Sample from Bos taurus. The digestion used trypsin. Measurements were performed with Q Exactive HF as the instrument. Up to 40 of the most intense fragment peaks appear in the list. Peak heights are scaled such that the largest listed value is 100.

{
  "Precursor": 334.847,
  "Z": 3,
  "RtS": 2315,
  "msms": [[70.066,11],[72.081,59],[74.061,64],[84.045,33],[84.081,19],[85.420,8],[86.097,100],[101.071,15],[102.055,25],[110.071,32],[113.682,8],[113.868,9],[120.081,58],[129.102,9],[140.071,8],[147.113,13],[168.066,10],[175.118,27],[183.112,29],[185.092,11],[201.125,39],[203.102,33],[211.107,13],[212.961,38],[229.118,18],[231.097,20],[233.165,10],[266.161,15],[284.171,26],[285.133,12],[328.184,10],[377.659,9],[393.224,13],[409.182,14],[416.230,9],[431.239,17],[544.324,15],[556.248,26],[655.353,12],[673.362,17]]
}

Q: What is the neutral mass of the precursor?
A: Neutral mass = 3 × (m/z − 1.00728) = 1001.519 Da.

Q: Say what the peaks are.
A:
- y1, 147.11
- y1++, 74.06
- y2, 284.17
- y3, 431.24
- y4, 544.32
- y5, 673.36
- b2, 231.10
- y1-H2O, 129.10
- y2-H2O, 266.16
- y5-H2O, 655.35
- y5-H2O++, 328.18
- a2, 203.10
- int EV-CO, 201.13
- int EV-H2O, 211.11
- int EV, 229.12
- int FH, 285.13
- imm V, 72.08
- imm E-H2O, 84.05
- imm K-NH3, 84.08
- imm L/I, 86.10
- imm E, 102.06
- imm H, 110.07
- imm F, 120.08

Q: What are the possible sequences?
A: TEVELFHK
Chance of being right: 0.99